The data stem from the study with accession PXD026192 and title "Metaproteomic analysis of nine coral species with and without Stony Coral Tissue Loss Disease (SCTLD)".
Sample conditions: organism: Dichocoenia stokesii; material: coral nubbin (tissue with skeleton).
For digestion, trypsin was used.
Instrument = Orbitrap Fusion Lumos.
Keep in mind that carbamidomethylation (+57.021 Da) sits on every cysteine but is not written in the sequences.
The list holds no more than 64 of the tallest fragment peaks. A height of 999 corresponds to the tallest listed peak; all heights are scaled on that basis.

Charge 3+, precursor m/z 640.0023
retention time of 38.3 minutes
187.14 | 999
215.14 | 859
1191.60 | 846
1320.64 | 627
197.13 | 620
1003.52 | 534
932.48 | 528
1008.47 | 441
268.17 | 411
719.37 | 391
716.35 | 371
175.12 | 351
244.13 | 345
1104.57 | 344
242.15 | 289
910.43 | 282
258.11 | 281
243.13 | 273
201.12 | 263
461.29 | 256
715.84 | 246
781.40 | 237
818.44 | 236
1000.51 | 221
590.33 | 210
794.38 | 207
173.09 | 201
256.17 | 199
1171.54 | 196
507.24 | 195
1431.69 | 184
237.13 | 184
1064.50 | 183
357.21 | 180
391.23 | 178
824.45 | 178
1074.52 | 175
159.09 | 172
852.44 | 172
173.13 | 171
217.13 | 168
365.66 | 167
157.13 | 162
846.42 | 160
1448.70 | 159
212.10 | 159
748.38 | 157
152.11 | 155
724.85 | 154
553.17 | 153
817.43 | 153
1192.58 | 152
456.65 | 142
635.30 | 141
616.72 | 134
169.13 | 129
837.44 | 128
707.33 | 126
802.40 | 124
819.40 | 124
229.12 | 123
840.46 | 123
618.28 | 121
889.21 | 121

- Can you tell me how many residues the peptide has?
  Its length is 17 residues.

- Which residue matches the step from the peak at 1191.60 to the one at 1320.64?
  The interval measures 129.04 and matches glutamate (E), residue mass 129.04.

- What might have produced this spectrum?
  LTAALQESTANVEEWKK
Match confidence: 0.99

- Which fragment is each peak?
  imm(W) at 159.09, internal TA at 173.09, a2 at 187.14, b2-H2O at 197.13, internal VE-CO at 201.12, b2 at 215.14, internal VE at 229.12, internal LQ at 242.15, internal TAA at 244.13, internal AAL at 256.17, internal QE at 258.11, b3-H2O at 268.17, b4 at 357.21, y3 at 461.29, y4 at 590.33, y12-H2O++ at 715.84, y12-NH3++ at 716.35, y5 at 719.37, y12++ at 724.85, y13++ at 781.40, y6 at 818.44, y15++ at 852.44, y7 at 932.48, y8 at 1003.52, y9 at 1104.57, y10 at 1191.60, y11 at 1320.64, y12 at 1448.70

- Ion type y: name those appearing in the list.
  y3, y4, y5, y6, y7, y8, y9, y10, y11, y12, y13 and y15.

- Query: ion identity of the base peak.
  m/z: 187.14 | Ion: a2 | Description: the first 2 residues (LT), charge 1+, minus CO